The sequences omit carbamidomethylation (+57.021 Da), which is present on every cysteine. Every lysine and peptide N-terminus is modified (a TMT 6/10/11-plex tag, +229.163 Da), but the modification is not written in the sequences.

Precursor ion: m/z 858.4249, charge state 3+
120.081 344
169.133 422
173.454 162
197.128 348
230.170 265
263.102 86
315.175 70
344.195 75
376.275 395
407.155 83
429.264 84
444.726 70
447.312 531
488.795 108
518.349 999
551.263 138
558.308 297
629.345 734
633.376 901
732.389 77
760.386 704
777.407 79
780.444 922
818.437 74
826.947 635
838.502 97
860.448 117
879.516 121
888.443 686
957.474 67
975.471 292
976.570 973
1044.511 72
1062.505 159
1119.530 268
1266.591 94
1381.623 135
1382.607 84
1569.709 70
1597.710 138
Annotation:
376.275  y1
447.312  y2
518.349  y3
633.376  y4
780.444  y5
879.516  y6
976.570  y7
429.264  b2
558.308  b3
629.345  b4
760.386  b5
888.443  b6
975.471  b7
1062.505  b8
1119.530  b9
1266.591  b10
1381.623  b11
1597.710  b13
957.474  b7-H2O
732.389  a5
860.448  a6
1569.709  a13
169.133  int PV-CO
197.128  int PV
263.102  int FD
344.195  int PVF
407.155  int SGFD
120.081  immonium F
230.170  intact tag
Possible identities:
* AQEAMQSSGFDSEPVFN[+0.9840]AAK (0.99)
Chemical formula: C106[13C]8H175N25[15N]2O38S
Mass error: +0.3 ppm
Cleavages seen: 17 of 19
Precursor neutral mass: 2572.253 Da
Order taken from the database: A1-Q2, S12-E13

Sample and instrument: The sample was sourced from Arabidopsis thaliana. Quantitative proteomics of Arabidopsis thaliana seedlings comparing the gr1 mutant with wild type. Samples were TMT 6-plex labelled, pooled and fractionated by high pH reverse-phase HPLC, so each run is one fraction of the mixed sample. Sample conditions: material: seedling. Proteolysis was carried out with trypsin. MS2 spectra: HCD, acquired on Q Exactive.